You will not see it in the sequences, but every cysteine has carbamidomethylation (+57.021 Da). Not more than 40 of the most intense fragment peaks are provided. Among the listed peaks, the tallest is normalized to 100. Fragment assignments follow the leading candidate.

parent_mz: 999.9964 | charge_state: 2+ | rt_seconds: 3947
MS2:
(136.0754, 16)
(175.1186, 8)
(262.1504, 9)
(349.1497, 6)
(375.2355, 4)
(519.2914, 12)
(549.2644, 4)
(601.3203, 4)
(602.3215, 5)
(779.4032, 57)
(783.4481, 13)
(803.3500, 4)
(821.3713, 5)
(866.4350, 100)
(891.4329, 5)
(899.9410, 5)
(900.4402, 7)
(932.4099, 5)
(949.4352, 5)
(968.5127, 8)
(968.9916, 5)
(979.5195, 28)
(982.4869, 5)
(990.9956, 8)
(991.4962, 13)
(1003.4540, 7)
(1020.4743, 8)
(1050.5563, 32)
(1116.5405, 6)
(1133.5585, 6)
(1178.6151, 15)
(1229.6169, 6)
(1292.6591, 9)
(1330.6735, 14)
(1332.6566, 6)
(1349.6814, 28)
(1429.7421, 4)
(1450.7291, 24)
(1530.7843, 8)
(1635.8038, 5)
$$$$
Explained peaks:
- 175.1186: y_1
- 262.1504: y_2
- 375.2355: y_3
- 519.2914: y_5
- 779.4032: y_7
- 866.4350: y_8
- 979.5195: y_9
- 1050.5563: y_10
- 1178.6151: y_11
- 1292.6591: y_12
- 1349.6814: y_13
- 1450.7291: y_14
- 1635.8038: y_16
- 899.9410: y_17(2+)
- 549.2644: b_5
- 821.3713: b_8
- 949.4352: b_9
- 1020.4743: b_10
- 1133.5585: b_11
- 1332.6566: y_13-NH3
- 891.4329: y_17-NH3(2+)
- 932.4099: b_9-NH3
- 1003.4540: b_10-NH3
- 1116.5405: b_11-NH3
- 990.9956: precursor-H2O(2+)
- 349.1497: internal YGQ
- 136.0754: immonium Y
- 900.4402: y_17(2+) isotope
- 991.4962: precursor-H2O(2+) isotope
Putative peptide: LSYGQTGNQAISPYGSLSR [very high, 99%]
PTMs: none | Precursor mass error: -1.2 ppm | Explained intensity: 85% | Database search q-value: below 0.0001 | Protein's organism: Bacteroides intestinalis

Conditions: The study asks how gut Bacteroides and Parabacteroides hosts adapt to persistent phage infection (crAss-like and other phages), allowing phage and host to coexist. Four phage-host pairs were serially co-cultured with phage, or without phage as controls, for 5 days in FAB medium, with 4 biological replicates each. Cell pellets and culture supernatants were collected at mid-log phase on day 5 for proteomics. The sample was digested using trypsin. Data were collected with HCD fragmentation on Orbitrap Exploris 480.